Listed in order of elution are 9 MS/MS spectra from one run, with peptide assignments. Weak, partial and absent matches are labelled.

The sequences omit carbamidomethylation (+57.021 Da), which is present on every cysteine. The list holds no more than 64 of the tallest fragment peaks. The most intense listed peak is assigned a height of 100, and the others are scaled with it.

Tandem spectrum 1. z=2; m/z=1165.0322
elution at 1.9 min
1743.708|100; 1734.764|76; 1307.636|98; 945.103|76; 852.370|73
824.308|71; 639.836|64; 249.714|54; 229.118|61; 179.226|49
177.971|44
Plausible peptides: unassigned
Neutral mass: 2328.050 Da

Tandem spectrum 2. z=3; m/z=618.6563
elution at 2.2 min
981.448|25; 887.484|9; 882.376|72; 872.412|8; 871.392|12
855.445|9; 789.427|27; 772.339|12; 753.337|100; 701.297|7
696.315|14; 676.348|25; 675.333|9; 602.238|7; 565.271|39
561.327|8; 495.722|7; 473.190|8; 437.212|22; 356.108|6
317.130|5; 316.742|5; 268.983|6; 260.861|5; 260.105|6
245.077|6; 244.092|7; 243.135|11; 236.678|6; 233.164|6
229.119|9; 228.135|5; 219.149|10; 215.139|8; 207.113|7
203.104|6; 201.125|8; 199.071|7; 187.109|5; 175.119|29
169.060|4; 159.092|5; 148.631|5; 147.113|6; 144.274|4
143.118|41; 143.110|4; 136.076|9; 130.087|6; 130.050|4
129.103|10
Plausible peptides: {"FVGEIEGVSFIDVSVEK": "high"}
Monoisotopic mass: 1852.9458 Da
Bond coverage: 5 of 16
Neutral mass: 1852.947 Da
Order taken from the database: F1-E6, G7-F10, V13-E16
Annotated peaks: 129.103 y1-18, 130.087 y1-17, 147.113 y1, 219.149 a2, 561.327 y5, 675.333 b6, 676.348 y6, 789.427 y7
Probably co-isolated: GIEDELDVVEGMQFDR (3+, m/z 617.95): 175.119 y1, 437.212 y3, 565.271 y4, 696.315 y5, 753.337 y6, 772.339 b7, 882.376 y7, 981.448 y8

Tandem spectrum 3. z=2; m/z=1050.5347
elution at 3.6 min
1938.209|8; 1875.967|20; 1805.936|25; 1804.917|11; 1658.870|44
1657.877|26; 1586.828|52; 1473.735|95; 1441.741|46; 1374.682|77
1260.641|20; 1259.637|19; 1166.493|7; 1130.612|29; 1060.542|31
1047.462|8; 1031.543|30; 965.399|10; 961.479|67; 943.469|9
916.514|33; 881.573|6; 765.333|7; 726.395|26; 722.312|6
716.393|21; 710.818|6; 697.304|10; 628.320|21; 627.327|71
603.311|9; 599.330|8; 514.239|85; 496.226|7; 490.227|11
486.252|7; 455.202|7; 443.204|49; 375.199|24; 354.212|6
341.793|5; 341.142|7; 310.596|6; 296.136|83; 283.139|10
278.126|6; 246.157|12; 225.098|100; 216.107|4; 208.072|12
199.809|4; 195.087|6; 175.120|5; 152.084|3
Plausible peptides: {"SHAFAIVDEVDSILIDEAR": "very high"}
Monoisotopic mass: 2099.0535 Da
Bond coverage: 16 of 18
Neutral mass: 2099.055 Da
Order taken from the database: S1-H2, S12-I13
Annotated peaks: 175.120 y1, 225.098 b2, 246.157 y2, 278.126 b3-18, 296.136 b3, 375.199 y3, 443.204 b4, 490.227 y4, 496.226 b5-18, 514.239 b5, 599.330 a6, 603.311 y5, 627.327 b6, 716.393 y6, 726.395 b7, 916.514 y8, 1031.543 y9, 1130.612 y10, 1259.637 y11, 1260.641 y11 isotope, 1374.682 y12, 1473.735 y13, 1586.828 y14, 1657.877 y15, 1658.870 y15 isotope, 1804.917 y16, 1805.936 y16 isotope, 1875.967 y17

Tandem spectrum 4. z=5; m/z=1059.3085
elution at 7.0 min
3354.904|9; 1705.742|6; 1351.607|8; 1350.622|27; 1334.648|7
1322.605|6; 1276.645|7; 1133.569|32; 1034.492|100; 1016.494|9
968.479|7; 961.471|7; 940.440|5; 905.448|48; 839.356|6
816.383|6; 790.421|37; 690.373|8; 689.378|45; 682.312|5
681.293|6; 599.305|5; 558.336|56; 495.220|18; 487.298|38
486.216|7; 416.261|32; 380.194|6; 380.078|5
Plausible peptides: unknown
Neutral mass: 5291.506 Da

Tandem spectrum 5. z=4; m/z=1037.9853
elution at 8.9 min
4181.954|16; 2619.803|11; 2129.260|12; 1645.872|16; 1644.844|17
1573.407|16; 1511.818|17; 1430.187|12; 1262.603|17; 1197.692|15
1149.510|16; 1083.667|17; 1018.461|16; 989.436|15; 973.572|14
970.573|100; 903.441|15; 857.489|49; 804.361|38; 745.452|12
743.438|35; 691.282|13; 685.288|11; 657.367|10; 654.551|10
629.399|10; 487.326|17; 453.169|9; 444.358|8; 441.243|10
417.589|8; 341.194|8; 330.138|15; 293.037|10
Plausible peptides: none found
Neutral mass: 4147.912 Da

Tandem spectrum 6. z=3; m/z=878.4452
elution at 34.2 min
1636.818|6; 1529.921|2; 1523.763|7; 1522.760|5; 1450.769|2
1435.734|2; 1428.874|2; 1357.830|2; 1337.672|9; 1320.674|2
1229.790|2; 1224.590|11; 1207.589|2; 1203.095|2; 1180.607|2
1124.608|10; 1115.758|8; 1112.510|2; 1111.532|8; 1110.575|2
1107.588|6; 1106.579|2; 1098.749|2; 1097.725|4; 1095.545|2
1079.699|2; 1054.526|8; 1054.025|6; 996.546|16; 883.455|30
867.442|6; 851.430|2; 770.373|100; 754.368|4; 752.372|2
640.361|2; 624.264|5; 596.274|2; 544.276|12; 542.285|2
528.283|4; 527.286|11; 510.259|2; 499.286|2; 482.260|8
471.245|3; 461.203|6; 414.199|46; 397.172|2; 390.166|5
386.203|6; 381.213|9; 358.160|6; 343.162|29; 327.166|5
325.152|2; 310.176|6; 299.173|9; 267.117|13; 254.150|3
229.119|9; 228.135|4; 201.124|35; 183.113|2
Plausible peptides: no reliable match
Neutral mass: 2632.314 Da

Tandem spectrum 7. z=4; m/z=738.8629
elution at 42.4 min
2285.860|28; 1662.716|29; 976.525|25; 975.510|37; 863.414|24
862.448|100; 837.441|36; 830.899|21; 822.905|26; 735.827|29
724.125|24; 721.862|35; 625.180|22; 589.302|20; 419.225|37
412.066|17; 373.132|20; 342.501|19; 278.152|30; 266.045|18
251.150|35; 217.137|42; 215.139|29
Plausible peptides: {"LHFDYLFHQAAVSDTTMLDQELVMK": "high"}
Monoisotopic mass: 2951.4198 Da
Bond coverage: 6 of 24
Neutral mass: 2951.422 Da
Order taken from the database: L1-H2, F3-V12, S13-D14, T15-M17, D19-V23, M24-K25
Annotated peaks: 251.150 b2, 278.152 y2, 373.132 int(DQE), 721.862 b12^2, 822.905 b14^2, 862.448 y7, 975.510 y8

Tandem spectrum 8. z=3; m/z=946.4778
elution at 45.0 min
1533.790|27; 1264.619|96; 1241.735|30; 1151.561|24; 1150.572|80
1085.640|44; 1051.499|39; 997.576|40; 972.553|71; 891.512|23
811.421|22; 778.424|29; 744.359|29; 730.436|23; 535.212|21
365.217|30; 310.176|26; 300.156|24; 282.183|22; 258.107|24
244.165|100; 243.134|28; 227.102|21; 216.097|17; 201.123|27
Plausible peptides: no confident match
Neutral mass: 2836.412 Da

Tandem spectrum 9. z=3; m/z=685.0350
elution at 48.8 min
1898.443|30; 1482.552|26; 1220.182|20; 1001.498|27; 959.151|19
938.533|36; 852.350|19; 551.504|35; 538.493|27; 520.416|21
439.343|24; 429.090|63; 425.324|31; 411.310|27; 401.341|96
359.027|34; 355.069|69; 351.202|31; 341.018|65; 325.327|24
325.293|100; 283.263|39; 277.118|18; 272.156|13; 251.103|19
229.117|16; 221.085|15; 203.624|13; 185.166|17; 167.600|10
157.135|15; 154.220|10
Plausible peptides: no peptide assigned
Neutral mass: 2052.083 Da

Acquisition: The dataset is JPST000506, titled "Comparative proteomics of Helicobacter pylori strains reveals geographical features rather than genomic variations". Peptides were produced with trypsin as the protease.